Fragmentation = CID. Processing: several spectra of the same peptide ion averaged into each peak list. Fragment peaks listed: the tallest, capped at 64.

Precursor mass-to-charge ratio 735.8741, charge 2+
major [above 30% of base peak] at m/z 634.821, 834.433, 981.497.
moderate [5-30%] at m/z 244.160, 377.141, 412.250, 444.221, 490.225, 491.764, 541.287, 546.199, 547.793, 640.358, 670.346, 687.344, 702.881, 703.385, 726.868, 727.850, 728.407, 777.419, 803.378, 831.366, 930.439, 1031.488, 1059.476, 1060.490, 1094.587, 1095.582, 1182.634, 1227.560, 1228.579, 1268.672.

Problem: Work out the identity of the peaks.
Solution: [(244.160, "y2"), (412.250, "y4"), (541.287, "y5"), (640.358, "y6"), (777.419, "y7"), (834.433, "y8"), (981.497, "y9"), (1094.587, "y10"), (547.793, "y10++"), (1268.672, "y12"), (634.821, "y12++"), (670.346, "y13++"), (377.141, "b4"), (490.225, "b5"), (831.366, "b8"), (930.439, "b9"), (1059.476, "b10"), (1227.560, "b12"), (803.378, "a8"), (1031.488, "a10"), (726.868, "precursor-H2O++"), (1060.490, "b10 13C"), (1095.582, "y10 13C"), (1228.579, "b12 13C")]

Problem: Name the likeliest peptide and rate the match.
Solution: MASSLFGHVEPAPK
Confidence in the match: high

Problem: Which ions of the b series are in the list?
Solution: b4, b5, b8, b9, b10 and b12.